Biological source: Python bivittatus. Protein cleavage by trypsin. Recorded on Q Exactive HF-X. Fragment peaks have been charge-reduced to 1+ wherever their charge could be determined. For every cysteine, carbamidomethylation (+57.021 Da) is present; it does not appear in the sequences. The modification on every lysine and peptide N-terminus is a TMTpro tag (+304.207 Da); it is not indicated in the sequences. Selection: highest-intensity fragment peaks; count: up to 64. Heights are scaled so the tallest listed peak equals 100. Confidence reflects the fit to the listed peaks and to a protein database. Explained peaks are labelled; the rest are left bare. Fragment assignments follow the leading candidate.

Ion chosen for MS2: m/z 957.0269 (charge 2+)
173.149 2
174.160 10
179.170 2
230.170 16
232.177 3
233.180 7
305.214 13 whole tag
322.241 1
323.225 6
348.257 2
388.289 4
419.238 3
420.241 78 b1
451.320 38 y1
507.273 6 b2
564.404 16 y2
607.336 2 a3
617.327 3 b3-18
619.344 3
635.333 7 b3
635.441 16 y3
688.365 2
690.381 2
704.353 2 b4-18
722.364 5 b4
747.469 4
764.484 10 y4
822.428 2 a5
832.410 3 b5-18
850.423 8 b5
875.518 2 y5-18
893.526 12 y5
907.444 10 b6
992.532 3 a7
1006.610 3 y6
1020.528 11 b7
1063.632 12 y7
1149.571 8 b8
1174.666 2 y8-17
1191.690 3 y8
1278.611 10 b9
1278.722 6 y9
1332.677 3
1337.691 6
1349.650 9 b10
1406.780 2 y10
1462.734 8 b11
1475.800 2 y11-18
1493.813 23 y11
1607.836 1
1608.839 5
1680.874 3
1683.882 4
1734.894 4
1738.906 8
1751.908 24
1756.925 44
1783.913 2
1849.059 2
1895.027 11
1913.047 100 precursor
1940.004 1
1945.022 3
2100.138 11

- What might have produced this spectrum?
  N[+0.9840]SQSQGIEEALK
Est. probability: 99%

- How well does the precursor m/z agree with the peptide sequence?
  Referenced to the computed m/z of 957.0272, the error is -0.3 ppm.

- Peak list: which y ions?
  y1, y2, y3, y4, y5, y6, y7, y8, y9, y10 and y11.